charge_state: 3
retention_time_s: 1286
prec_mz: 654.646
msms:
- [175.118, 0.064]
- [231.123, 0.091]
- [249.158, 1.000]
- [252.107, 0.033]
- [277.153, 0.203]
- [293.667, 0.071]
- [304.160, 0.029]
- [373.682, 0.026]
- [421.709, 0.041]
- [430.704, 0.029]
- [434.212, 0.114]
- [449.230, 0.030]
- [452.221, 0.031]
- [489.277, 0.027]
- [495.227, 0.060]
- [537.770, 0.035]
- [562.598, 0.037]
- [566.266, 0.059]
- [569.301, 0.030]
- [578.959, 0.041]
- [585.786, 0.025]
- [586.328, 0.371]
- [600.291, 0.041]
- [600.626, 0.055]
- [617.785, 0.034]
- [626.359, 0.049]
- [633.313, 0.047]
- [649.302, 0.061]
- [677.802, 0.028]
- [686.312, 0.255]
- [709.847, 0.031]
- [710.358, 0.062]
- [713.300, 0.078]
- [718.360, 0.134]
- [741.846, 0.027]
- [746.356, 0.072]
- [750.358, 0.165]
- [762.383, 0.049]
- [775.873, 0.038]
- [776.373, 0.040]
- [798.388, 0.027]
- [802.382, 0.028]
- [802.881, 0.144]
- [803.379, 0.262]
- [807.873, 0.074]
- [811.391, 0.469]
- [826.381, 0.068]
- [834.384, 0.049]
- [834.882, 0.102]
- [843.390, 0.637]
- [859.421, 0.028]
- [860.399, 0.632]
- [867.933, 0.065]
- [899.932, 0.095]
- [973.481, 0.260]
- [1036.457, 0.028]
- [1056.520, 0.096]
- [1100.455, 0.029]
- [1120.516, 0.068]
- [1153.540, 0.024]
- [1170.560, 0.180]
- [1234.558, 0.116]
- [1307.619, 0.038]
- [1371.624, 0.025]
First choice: YIADKHNM(ox)LGGC(cam)PK(cam)ER (strong)
Modifications: oxidation on M8, carbamidomethylation on C12 and carbamidomethylation on K14; Explained intensity: 86%; Bonds covered: 15 of 15; Protein match: Glutathione S-transferase class-mu 26 kDa isozyme (P08515); Protein positions: 74-89; Organism: Schistosoma japonicum
Interpreted peaks: 175.118 = y1 | 304.160 = y2 | 489.277 = y3 | 586.328 = y4 | 293.667 = y4^2+ | 746.356 = y5 | 373.682 = y5^2+ | 803.379 = y6 | 860.399 = y7 | 430.704 = y7^2+ | 973.481 = y8 | 1120.516 = y9 | 1234.558 = y10 | 617.785 = y10^2+ | 1371.624 = y11 | 686.312 = y11^2+ | 750.358 = y12^2+ | 807.873 = y13^2+ | 843.390 = y14^2+ | 562.598 = y14^3+ | 899.932 = y15^2+ | 600.291 = y15^3+ | 277.153 = b2 | 421.709 = b7^2+ | 495.227 = b8^2+ | 569.301 = y4-NH3 | 1056.520 = y9-CH4SO | 1170.560 = y10-CH4SO | 585.786 = y10-CH4SO^2+ | 1307.619 = y11-CH4SO | 677.802 = y11-NH3^2+ | 718.360 = y12-CH4SO^2+ | 741.846 = y12-NH3^2+ | 775.873 = y13-CH4SO^2+ | 811.391 = y14-CH4SO^2+ | 834.384 = y14-H2O^2+ | 834.882 = y14-NH3^2+ | 867.933 = y15-CH4SO^2+ | 710.358 = b6-H2O | 249.158 = a2 | 633.313 = parent-CH4SO^3+ | 252.107 = int. HN | 452.221 = int. ADKH | 600.626 = y15^3+ isotope | 776.373 = y13-CH4SO^2+ isotope

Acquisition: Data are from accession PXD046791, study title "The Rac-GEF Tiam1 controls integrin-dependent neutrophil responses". Material from Mus musculus was analysed. Recorded for this sample: material: neutrophils; treatment: fMLP; bait GST-Rac1-G15A; extract: GST-Rac1-G15A pull-down, high-pH reversed-phase fractions. The digesting enzyme was trypsin. MS2 spectra: HCD, acquired on Orbitrap Fusion Lumos.